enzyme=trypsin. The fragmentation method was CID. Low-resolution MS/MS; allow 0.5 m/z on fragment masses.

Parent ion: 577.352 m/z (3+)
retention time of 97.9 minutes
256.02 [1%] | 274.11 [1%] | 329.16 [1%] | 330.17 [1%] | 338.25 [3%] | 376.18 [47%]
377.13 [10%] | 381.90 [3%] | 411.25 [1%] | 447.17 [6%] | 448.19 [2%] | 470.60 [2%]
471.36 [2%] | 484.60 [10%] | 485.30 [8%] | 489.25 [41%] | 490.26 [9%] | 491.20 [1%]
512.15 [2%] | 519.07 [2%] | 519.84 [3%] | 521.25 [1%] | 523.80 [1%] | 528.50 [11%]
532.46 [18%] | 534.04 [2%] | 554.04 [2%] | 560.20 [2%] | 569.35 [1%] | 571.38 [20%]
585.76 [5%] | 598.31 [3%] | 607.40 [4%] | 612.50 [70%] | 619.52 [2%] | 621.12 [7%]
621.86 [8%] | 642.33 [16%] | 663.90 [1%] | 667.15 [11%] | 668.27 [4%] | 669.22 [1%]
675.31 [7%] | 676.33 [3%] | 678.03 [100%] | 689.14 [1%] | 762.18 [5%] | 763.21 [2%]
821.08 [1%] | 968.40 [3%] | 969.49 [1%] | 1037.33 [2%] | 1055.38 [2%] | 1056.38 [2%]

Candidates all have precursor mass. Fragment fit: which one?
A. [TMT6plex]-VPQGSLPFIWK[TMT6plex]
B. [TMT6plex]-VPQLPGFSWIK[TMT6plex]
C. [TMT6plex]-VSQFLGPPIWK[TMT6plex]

B ([TMT6plex]-VPQLPGFSWIK[TMT6plex]).

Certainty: almost certain, 99%
What each peak is:
y1	376.18
y2	489.25
y3	675.31
y3(2+)	338.25
y7(2+)	532.46
b4	667.15
b7	968.40
b7(2+)	484.60
b8(2+)	528.50
b9(2+)	621.12
b10(2+)	678.03
b9-H2O(2+)	612.50
precursor-H2O(3+)	571.38
y1+i	377.13
y2+i	490.26
b4+i	668.27
y3+i	676.33
b7+i	969.49